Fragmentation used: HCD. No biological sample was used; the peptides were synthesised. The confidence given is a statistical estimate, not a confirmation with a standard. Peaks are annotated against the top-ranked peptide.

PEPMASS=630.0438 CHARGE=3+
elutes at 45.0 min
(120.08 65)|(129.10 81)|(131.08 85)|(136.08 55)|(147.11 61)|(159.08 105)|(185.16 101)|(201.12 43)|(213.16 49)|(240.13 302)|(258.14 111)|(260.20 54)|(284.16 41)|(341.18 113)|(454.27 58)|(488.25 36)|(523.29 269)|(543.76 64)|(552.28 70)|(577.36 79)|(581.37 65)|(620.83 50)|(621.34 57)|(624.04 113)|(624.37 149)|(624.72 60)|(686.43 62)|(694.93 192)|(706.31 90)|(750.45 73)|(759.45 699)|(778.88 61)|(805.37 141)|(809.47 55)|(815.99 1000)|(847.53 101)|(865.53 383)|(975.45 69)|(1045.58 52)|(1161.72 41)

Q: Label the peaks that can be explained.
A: 147.11 y1; 260.20 y2; 847.53 y7; 1161.72 y10; 581.37 y10^2; 694.93 y12^2; 759.45 y13^2; 815.99 y14^2; 865.53 y15^2; 577.36 y15^3; 159.08 b2; 258.14 b3; 129.10 y1-18; 750.45 y13-18^2; 240.13 b3-18; 131.08 a2; 624.04 parent-18^3; 185.16 int. VL-28; 201.12 int. TV; 213.16 int. VL; 136.08 imm Y; 624.37 parent-18^3 M+1

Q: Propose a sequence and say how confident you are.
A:
  GTVLEQVSVKPTLYIIK (99%)